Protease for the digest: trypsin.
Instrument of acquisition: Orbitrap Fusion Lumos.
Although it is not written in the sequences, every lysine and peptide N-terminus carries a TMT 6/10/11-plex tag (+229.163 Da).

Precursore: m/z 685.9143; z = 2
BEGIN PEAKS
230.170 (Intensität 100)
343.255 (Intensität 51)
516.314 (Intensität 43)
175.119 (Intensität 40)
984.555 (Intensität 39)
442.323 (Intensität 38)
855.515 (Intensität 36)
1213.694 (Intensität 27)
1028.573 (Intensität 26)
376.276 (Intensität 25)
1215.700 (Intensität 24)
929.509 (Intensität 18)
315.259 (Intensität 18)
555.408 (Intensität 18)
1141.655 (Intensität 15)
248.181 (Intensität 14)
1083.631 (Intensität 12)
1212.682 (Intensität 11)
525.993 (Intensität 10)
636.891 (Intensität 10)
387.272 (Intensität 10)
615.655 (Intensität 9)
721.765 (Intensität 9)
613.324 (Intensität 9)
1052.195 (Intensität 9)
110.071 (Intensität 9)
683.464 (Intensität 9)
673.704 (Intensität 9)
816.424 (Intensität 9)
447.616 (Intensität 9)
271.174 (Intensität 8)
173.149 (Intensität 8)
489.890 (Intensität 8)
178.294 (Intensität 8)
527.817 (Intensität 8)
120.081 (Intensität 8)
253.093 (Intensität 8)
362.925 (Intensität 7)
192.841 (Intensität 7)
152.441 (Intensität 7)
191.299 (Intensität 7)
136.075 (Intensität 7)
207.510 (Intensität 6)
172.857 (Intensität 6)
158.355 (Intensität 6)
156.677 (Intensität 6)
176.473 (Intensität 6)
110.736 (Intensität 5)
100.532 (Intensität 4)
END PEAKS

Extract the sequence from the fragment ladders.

Precursor m/z 685.9143 at 2+ works out to 1369.814 Da neutral mass.

y series, reading in from the C-terminus, initial value water plus a proton (19.018):
y1 175.119: +156.101 = R
y3 387.272: +212.153 = a gap consistent with L/I + V
y4 516.314: +129.042 = E
y(n) 816.424: +300.110 = a gap consistent with H + Y, or N + W
y(n) 929.509: +113.085 = L/I
y(n) 1028.573: +99.064 = V
Subtract the last y ion from the whole peptide (MH+): 342.25 = L/I with the terminal +229.16

The b series goes from the N-terminus, and its starting value is a proton (1.007):
b1 343.255: +342.248 = L/I with the terminal +229.16
b2 442.323: +99.068 = V
b3 555.408: +113.085 = L/I
b4 683.464: +128.056 = Q
b6 855.515: +172.051 = a gap consistent with D + G
b7 984.555: +129.040 = E
b8 1083.631: +99.076 = V
Gap from the last b ion to MH+ - H2O: 269.18 = a gap consistent with L/I + R

Between the cleavages of b 1083.631 and y 175.119, by the precursor mass: 113.08 = L/I

These singly charged ions give only part of the sequence: LVLQ[172.051]EVLR. Leu and Ile weigh the same, so both are written L.

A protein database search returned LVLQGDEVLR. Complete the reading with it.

The gap of 172.051 is GD, calculated 172.048.
Whole peptide: calculated 1369.813 Da, measured 1369.814.

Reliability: very strong
What each peak is: intact tag (230.170), b1 (343.255), y4 (516.314), y1 (175.119), b7 (984.555), b2 (442.323), b6 (855.515), y9 (1028.573), y8 (929.509), a1 (315.259), b3 (555.408), b8 (1083.631), y3 (387.272), y5-H2O (613.324), b4 (683.464), y7 (816.424), y2-NH3 (271.174)